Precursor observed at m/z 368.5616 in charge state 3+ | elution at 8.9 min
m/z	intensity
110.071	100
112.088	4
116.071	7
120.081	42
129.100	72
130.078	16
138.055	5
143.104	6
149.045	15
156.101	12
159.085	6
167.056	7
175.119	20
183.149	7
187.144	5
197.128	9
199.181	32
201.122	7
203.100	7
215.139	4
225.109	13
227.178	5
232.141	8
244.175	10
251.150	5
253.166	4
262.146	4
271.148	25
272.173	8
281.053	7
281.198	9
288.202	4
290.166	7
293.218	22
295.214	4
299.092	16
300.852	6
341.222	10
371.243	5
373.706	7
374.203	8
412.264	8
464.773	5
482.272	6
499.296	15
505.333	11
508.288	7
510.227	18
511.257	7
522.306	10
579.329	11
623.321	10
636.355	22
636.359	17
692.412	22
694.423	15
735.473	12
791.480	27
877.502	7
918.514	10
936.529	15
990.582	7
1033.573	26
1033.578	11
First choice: LLLQHQVPR 99%
Theoretical neutral mass: 1102.6611 Da | Matched intensity: 27% | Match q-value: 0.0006 | Precursor neutral mass: 1102.663 Da | Order taken from the database: L3-Q4
Peak labels: 175.119: y1; 272.173: y2; 371.243: y3; 499.296: y4; 636.359: y5; 877.502: y7; 990.582: y8; 227.178: b2; 482.272: y4-NH3; 374.203: y6-NH3^2; 199.181: a2; 110.071: immonium H; 112.088: immonium R-NH3

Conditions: Proteins were proteolysed with trypsin.